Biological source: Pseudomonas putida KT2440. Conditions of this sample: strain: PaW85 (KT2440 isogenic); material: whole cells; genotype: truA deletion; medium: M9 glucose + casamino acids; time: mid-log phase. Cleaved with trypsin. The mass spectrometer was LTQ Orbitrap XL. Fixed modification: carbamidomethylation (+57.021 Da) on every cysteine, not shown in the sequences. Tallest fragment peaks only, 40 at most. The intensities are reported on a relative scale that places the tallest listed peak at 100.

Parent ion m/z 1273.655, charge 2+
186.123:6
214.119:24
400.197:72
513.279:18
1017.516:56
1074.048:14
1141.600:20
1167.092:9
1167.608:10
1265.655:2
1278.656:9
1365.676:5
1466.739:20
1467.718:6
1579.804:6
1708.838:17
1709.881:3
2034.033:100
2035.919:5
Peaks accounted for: 1141.600 [y10]; 1278.656 [y11]; 1365.676 [y12]; 1466.739 [y13]; 1579.804 [y14]; 1708.838 [y15]; 2034.033 [y18]; 1017.516 [y18^2]; 1074.048 [y19^2]; 1167.092 [y20^2]; 214.119 [b2]; 400.197 [b3]; 513.279 [b4]; 186.123 [a2]
Interpretation: NVWLPEVEITSHGLASYITFNR - 90%
Mods: none | Monoisotopic mass: 2545.2965 Da | Intensity explained: 93% | Protein's organism: Pseudomonas putida | Neutral mass: 2545.295 Da